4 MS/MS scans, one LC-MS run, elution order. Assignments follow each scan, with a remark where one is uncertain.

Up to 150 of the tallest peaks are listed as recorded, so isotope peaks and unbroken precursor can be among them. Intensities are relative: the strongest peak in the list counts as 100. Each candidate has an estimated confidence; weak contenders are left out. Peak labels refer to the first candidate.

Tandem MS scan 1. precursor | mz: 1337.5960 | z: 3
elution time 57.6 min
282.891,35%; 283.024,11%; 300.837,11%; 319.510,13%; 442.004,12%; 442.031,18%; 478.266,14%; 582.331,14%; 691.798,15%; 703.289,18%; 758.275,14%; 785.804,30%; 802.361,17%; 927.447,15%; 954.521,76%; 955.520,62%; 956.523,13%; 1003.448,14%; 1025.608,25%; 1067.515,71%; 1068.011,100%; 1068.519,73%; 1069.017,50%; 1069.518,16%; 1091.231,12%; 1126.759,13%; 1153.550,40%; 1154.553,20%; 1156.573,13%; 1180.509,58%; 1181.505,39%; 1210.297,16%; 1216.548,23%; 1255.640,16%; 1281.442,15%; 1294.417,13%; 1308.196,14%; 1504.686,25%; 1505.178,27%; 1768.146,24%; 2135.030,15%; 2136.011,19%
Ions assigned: 954.521 is y9, 1156.573 is y11 +SD, 1255.640 is y12 +V, 927.447 is y17++, 2135.030 is y20 +PPS, 1504.686 is y29++, 703.289 is b7, 802.361 is b8 +V, 1003.448 is b10 +SN, 955.520 is y9 isotope, 956.523 is y9 2nd isotope, 1505.178 is y29++ isotope
Shortlist:
1. SEAASQEVSNPSDSADSDVPPSPEQEN(deam)VSDPPSEATKPK (confidence 0.50)
2. SEAASQEVSNPSDSADSDVPPSPEQ(deam)ENVSDPPSEATKPK (confidence 0.05)
3. something else (confidence 0.45)
The site of the modification is ambiguous.

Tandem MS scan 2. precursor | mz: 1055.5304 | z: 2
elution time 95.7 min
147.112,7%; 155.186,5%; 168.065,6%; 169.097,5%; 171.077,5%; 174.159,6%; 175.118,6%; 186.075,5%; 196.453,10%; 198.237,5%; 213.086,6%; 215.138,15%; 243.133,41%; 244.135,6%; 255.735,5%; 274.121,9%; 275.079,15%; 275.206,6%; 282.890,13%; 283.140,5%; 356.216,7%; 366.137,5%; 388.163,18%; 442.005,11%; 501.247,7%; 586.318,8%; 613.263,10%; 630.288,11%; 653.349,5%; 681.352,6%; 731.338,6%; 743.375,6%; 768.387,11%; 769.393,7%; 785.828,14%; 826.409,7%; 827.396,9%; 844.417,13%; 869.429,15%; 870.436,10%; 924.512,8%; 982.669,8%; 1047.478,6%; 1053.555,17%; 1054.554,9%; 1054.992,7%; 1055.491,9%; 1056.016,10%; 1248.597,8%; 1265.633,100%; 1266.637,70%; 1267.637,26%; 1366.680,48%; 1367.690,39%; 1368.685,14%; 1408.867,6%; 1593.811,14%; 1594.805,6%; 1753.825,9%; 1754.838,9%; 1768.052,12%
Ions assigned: 147.112 is y1 +K, 275.206 is y2 +K, 681.352 is y5 +NEY, 768.387 is y6 +S, 869.429 is y7 +T, 1053.555 is y9 +AL, 1265.633 is y11 +PD, 1366.680 is y12 +T, 1593.811 is y14 +NL, 1753.825 is y15 +C(cam), 243.133 is b2 +LE, 356.216 is b3 +I, 630.288 is b5 +C(cam)N, 743.375 is b6 +L, 844.417 is b7 +T, 1248.597 is y11-NH3, 613.263 is b5-NH3, 826.409 is b7-H2O, 827.396 is b7-NH3, 215.138 is a2, 213.086 is internal-PD, 274.121 is internal-IC(cam), 275.079 is internal-C(cam)N, 388.163 is internal-IC(cam)N, 501.247 is internal-IC(cam)NL, 244.135 is b2 isotope, 769.393 is y6 isotope, 870.436 is y7 isotope, 1054.554 is y9 isotope, 1266.637 is y11 isotope, 1267.637 is y11 2nd isotope, 1367.690 is y12 isotope, 1368.685 is y12 2nd isotope, 1594.805 is y14 isotope, 1754.838 is y15 isotope
Shortlist:
1. LEIC(cam)NLTPDALTSNEYKK isolated at M+1 (confidence 0.99)

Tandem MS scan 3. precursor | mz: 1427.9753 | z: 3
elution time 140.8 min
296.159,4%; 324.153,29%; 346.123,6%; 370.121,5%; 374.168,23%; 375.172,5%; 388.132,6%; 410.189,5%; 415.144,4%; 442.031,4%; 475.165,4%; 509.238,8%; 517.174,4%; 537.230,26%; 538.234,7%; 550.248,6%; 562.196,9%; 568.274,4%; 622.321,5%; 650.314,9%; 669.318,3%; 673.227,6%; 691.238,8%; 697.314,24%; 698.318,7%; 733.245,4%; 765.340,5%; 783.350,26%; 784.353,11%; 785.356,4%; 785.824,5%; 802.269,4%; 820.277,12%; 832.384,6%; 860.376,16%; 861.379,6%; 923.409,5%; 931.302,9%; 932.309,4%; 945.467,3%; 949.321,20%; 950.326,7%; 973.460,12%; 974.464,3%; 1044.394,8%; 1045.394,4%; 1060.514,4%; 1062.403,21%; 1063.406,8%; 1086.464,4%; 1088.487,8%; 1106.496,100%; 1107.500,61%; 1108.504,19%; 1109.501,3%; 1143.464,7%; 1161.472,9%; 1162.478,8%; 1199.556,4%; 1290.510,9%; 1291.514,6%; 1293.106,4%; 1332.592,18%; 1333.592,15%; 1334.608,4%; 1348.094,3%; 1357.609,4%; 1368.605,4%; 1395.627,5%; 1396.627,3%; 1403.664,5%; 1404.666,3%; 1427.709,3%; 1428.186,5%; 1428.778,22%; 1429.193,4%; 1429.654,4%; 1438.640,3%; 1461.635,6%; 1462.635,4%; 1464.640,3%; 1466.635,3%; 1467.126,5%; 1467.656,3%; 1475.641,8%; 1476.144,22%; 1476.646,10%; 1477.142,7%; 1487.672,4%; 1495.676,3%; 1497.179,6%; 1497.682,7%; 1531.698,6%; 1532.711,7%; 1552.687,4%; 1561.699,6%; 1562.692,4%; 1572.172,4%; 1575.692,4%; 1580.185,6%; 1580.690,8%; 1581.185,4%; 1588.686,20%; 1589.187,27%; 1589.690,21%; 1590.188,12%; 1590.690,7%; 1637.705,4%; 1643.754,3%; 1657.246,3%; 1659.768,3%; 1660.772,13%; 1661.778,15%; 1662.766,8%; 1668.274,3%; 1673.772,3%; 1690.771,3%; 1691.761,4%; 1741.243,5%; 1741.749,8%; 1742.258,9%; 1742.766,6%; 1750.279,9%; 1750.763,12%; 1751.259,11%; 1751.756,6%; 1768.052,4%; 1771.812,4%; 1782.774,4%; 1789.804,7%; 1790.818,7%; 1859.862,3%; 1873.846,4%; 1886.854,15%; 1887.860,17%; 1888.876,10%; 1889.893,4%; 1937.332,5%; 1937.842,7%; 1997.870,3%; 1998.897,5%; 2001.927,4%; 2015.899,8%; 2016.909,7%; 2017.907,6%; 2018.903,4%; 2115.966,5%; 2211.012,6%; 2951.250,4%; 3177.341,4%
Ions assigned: 410.189 is y3 +YID, 783.350 is y6 +PFE, 1106.496 is y9 +PPE, 1332.592 is y11 +PE, 1461.635 is y12 +E, 562.196 is b5, 691.238 is b6 +E, 820.277 is b7 +E, 949.321 is b8 +E, 1062.403 is b9 +L, 1161.472 is b10 +V, 1290.510 is b11 +E, 1475.641 is b26++, 1588.686 is b28++ +PE, 765.340 is y6-H2O, 1088.487 is y9-H2O, 1487.672 is y26-H2O++, 1552.687 is y27-NH3++, 415.144 is b4-H2O, 673.227 is b6-H2O, 802.269 is b7-H2O, 931.302 is b8-H2O, 1044.394 is b9-H2O, 1143.464 is b10-H2O, 1466.635 is b26-H2O++, 1580.185 is b28-NH3++, 1741.243 is b31-H2O++, 324.153 is internal-PEP, 346.123 is internal-SEE, 370.121 is internal-EEE-H2O, 374.168 is internal-EPF, 388.132 is internal-EEE, 475.165 is internal-SEEE, 517.174 is internal-EEEE, 537.230 is internal-PFEY, 550.248 is internal-PEPPE, 568.274 is internal-PPEPF, 650.314 is internal-PFEYI, 697.314 is internal-PPEPFE, 375.172 is internal-EPF isotope, 538.234 is internal-PFEY isotope, 698.318 is internal-PPEPFE isotope, 784.353 is y6 isotope, 785.356 is y6 2nd isotope, 932.309 is b8-H2O isotope, 950.326 is b8 isotope, 1045.394 is b9-H2O isotope, 1063.406 is b9 isotope, 1107.500 is y9 isotope, 1108.504 is y9 2nd isotope, 1109.501 is y9 3rd isotope, 1162.478 is b10 isotope, 1291.514 is b11 isotope, 1333.592 is y11 isotope, 1462.635 is y12 isotope, 1467.126 is b26-H2O++ isotope, 1476.144 is b26++ isotope, 1476.646 is b26++ 2nd isotope, 1477.142 is b26++ 3rd isotope, 1580.690 is b28-NH3++ isotope, 1581.185 is b28-NH3++ 2nd isotope, 1589.187 is b28++ isotope, 1589.690 is b28++ 2nd isotope, 1590.188 is b28++ 3rd isotope, 1741.749 is b31-H2O++ isotope, 1742.258 is b31-H2O++ 2nd isotope, 1742.766 is b31-H2O++ 3rd isotope
Shortlist:
1. DTSEEEEELVEPVSAHGPKIEEEEQEPEPPEPFEYID (confidence 0.90)

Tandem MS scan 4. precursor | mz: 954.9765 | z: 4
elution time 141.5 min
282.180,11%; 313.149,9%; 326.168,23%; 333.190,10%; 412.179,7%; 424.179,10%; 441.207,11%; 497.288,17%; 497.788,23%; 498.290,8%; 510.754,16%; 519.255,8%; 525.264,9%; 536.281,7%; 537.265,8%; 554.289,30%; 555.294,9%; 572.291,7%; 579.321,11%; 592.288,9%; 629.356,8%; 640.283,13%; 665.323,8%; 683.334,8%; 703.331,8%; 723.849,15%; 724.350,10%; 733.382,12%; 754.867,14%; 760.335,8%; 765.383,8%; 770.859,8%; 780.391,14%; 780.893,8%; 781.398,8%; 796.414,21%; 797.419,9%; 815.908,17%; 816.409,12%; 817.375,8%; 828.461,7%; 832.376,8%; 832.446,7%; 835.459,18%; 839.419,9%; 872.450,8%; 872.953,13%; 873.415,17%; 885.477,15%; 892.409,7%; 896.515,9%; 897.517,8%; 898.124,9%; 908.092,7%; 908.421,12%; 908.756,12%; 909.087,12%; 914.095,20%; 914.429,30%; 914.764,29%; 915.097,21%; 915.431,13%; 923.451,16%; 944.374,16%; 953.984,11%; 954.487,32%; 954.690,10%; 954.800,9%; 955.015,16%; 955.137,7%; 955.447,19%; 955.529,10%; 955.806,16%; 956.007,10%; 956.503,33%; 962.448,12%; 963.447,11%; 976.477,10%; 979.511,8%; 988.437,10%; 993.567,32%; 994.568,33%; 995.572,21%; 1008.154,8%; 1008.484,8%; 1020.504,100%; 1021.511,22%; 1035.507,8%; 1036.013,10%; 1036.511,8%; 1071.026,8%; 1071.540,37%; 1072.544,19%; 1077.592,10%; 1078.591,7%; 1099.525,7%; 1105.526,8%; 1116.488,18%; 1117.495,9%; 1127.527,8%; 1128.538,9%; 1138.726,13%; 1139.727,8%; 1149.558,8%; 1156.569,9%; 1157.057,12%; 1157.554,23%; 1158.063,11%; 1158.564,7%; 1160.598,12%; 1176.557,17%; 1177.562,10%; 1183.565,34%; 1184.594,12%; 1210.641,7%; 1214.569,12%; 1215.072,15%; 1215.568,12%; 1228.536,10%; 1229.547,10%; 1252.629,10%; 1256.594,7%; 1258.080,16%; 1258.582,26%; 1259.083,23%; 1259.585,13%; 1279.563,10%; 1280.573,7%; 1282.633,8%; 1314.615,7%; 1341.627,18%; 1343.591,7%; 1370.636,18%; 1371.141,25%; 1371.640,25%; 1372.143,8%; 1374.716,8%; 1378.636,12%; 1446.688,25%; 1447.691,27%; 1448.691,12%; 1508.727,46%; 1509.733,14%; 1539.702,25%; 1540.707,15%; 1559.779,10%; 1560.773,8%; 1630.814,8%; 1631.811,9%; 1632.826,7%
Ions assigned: 839.419 is y6, 976.477 is y7 +H, 326.168 is y7+++, 1105.526 is y8 +E, 1176.557 is y9 +A, 1446.688 is y13, 723.849 is y13++, 1559.779 is y14 +I, 780.391 is y14++, 1630.814 is y15 +A, 815.908 is y15++, 872.450 is y16++ +L, 1035.507 is y18++ +YY, 1071.026 is y19++ +A, 1128.538 is y20++ +D, 1214.569 is y22++ +N(deam)G, 1258.080 is y23++ +S, 1370.636 is y25++ +PQ, 914.095 is y25+++, 683.334 is b7, 796.414 is b8 +L, 1077.592 is b11 +PLA, 665.323 is b7-H2O, 282.180 is internal-PLA, 313.149 is internal-PQS, 441.207 is internal-PGTAN, 554.289 is internal-PGTANL, 555.294 is internal-PGTANL isotope, 724.350 is y13++ isotope, 780.893 is y14++ isotope, 781.398 is y14++ 2nd isotope, 797.419 is b8 isotope, 816.409 is y15++ isotope, 872.953 is y16++ isotope, 914.429 is y25+++ isotope, 914.764 is y25+++ 2nd isotope, 915.097 is y25+++ 3rd isotope, 1036.013 is y18++ isotope, 1036.511 is y18++ 2nd isotope, 1078.591 is b11 isotope, 1177.562 is y9 isotope, 1215.072 is y22++ isotope, 1215.568 is y22++ 2nd isotope, 1258.582 is y23++ isotope, 1259.083 is y23++ 2nd isotope, 1259.585 is y23++ 3rd isotope, 1371.141 is y25++ isotope, 1371.640 is y25++ 2nd isotope, 1372.143 is y25++ 3rd isotope, 1447.691 is y13 isotope, 1448.691 is y13 2nd isotope, 1560.773 is y14 isotope, 1631.811 is y15 isotope, 1632.826 is y15 2nd isotope
Shortlist:
1. LEPGTANLPLAPQSN(deam)GDAYYLAIGGGVAEHNWNHIR (confidence 0.75)
2. something else (confidence 0.25)

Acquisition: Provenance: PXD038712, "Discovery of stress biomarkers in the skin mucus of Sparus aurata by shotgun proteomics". Organism: Sparus aurata. Recorded for this sample: material: skin mucus; treatment: hypoxia. The proteins underwent trypsin digestion. Run on Q Exactive.